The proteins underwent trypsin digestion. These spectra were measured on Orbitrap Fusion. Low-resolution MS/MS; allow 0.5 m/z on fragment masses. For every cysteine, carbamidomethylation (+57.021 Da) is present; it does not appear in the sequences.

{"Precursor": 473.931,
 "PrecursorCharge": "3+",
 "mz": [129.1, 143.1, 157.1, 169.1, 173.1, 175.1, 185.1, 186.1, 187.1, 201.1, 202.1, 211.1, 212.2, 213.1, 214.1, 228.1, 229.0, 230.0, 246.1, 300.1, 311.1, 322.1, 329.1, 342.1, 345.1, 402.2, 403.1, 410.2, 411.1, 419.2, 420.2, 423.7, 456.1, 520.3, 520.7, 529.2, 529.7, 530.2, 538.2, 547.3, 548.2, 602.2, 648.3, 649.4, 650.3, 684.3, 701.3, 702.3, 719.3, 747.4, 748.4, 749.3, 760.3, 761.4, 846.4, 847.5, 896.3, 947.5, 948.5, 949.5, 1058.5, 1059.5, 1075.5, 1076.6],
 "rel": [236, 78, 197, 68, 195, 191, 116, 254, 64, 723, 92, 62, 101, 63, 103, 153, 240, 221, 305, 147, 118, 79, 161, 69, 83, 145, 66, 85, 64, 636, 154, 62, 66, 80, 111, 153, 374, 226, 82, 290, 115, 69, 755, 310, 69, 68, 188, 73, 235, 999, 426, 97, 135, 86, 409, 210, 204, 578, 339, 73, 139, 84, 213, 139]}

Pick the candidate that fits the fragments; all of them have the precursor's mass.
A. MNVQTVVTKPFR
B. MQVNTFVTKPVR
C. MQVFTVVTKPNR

A, MNVQTVVTKPFR. The b and y ions that match come to 13 for A, 5 for B and 1 for C.

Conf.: 0.99
Peak assignments:
175.1 → y1
322.1 → y2
419.2 → y3
547.3 → y4
648.3 → y5
747.4 → y6
846.4 → y7
423.7 → y7^2+
947.5 → y8
1075.5 → y9
538.2 → y9^2+
246.1 → b2
345.1 → b3
173.1 → b3^2+
157.1 → y1-H2O
402.2 → y3-NH3
530.2 → y4-NH3
229.0 → b2-NH3
456.1 → b4-NH3
529.2 → y9-H2O^2+ or y4-H2O
420.2 → y3 isotope
548.2 → y4 isotope
649.4 → y5 isotope
748.4 → y6 isotope
847.5 → y7 isotope
948.5 → y8 isotope
1076.6 → y9 isotope